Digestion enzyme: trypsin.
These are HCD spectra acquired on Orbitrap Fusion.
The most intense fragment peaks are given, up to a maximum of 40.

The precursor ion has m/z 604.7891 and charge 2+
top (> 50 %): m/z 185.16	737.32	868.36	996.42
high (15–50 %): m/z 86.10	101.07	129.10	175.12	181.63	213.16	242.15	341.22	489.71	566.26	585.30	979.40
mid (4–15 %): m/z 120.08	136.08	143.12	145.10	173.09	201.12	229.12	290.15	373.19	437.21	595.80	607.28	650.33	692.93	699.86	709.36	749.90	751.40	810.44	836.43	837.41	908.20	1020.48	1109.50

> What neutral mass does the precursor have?
1207.564 Da, calculated as (m/z − 1.00728) × 2.

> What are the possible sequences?
VLQMGNEFDR
Probability correct: 0.99
Also possible: none close

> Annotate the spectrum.
  86.10 imm(L/I)
  101.07 imm(Q)
  120.08 imm(F)
  175.12 y1
  185.16 a2
  213.16 b2
  242.15 int LQ
  290.15 y2
  341.22 b3
  437.21 y3
  489.71 y8-H2O 2+
  566.26 y4
  737.32 y6
  868.36 y7
  979.40 y8-NH3
  996.42 y8
  1109.50 y9